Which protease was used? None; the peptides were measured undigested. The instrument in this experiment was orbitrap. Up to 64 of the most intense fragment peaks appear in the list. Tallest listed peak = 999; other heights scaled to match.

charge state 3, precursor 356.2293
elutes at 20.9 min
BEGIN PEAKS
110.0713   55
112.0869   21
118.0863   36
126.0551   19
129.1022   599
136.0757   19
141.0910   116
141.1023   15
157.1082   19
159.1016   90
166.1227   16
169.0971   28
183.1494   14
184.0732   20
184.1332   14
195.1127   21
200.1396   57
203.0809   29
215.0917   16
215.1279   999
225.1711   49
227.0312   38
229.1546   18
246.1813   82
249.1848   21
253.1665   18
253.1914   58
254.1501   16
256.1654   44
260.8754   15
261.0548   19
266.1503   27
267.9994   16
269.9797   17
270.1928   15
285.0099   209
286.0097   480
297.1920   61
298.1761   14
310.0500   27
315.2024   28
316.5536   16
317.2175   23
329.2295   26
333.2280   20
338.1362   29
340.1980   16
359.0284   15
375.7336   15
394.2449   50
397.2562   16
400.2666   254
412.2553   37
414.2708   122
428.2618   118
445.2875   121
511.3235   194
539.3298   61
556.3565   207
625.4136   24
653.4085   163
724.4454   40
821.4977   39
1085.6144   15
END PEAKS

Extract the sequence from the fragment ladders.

The precursor, m/z 356.2293 with charge state 3+, has neutral mass 1065.666 Da.

The y-ion series, read from the C-terminus, with a start of 19.018 (water plus a proton):
y1 118.0863: +99.0685 = V
y2 246.1813: +128.0950 = K
y3 317.2175: +71.0362 = A
y4 414.2708: +97.0533 = P
y5 511.3235: +97.0527 = P
MH+ minus the last y ion: 555.35 = a gap (residues unknown)

b ladder (N-terminus first), start = proton (1.007):
b2 270.1928: +269.1855 = perhaps L/I + R (order unknown)
b4 428.2618: +158.0690 = perhaps A + S, or G + T (order unknown)
b5 556.3565: +128.0947 = K
b6 653.4085: +97.0520 = P
b8 821.4977: +168.0892 = perhaps A + P (order unknown)
MH+ less water exceeds the last b ion by 227.17, corresponding to perhaps K + V (order unknown)

Sequence with mass gaps: [269.1855][158.0690]KPPAKV.

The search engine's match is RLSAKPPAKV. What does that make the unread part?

The gap of 269.1855 is RL, calculated 269.185.
The gap of 158.0690 is SA, calculated 158.069.
Calculated mass 1065.666 Da; observed 1065.666 Da.

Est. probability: 0.99
Interpreted peaks: 400.2666: a4, 556.3565: b5, 511.3235: y5, 653.4085: b6, 414.2708: y4, 428.2618: b4, 246.1813: y2, 297.1920: AKP internal, 539.3298: b5-NH3, 394.2449: AKPP internal, 256.1654: y5++, 821.4977: b8, 118.0863: y1, 266.1503: PPA internal, 329.2295: a3, 625.4136: a6, 317.2175: y3, 112.0869: Imm-R-NH3, 253.1665: b2-NH3, 229.1546: y2-NH3, 340.1980: b3-NH3, 375.7336: b7++, 270.1928: b2